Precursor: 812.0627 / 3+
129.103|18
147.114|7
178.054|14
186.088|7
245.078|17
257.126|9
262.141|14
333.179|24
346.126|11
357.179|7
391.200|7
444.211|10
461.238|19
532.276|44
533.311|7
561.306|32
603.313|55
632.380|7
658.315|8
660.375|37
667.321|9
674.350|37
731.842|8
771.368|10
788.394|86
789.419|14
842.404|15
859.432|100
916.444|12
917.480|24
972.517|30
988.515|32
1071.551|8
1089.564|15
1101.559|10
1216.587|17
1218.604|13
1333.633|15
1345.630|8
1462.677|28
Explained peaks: 147.114 -> y1 +K, 262.141 -> y2 +D, 333.179 -> y3 +A, 461.238 -> y4 +Q, 532.276 -> y5 +A, 603.313 -> y6 +A, 674.350 -> y7 +A, 788.394 -> y8 +N, 859.432 -> y9 +A, 972.517 -> y10 +L, 1101.559 -> y11 +E, 1216.587 -> y12 +D, 1345.630 -> y13 +E, 391.200 -> b3 +KFD, 561.306 -> b5 +GI, 660.375 -> b6 +V, 789.419 -> b7 +E, 917.480 -> b8 +Q, 988.515 -> b9 +A, 1089.564 -> b10 +T, 1218.604 -> b11 +E, 1333.633 -> b12 +D, 667.321 -> b12^2, 1462.677 -> b13 +E, 731.842 -> b13^2, 916.444 -> b17^2, 129.103 -> y1-18, 444.211 -> y4-17, 771.368 -> y8-17, 842.404 -> y9-17, 1071.551 -> b10-18, 658.315 -> b12-18^2, 533.311 -> a5, 632.380 -> a6, 186.088 -> int. AN, 245.078 -> int. ED, 257.126 -> int. ANA, 346.126 -> int. TED, 357.179 -> int. VEQ
Putative peptide: KFDGIVEQATEDELANAAAQADK
Posterior probability: 99%
Formula: C103H164N28O40; Calculated monoisotopic mass: 2433.1660 Da; Intensity explained: 98%; Bond coverage: 19 of 22; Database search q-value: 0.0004; From protein: Threonine synthase (KsCSTR_15440, Q1Q1K9); Organism: Kuenenia stuttgartiensis; Order taken from the database: K1-D3, G4-I5

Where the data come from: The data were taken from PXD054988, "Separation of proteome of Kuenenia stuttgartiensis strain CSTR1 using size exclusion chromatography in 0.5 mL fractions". The sample was sourced from Candidatus Kuenenia stuttgartensis. French press lysis, SEC (Superdex 200, 100 mM ammonium bicarbonate), GAPDH internal standard, DTT/IAA, trypsin digestion, C18 desalting, nano-LC-MS/MS on Orbitrap Fusion, 60 min gradient. Experimental condition: run type: fraction series; strain: CSTR1; material: cell extract; extract: size exclusion fraction F18 (0.5 mL); fraction: F18. Proteins were cut into peptides with trypsin. Fragmentation by HCD; spectra measured on Orbitrap Fusion.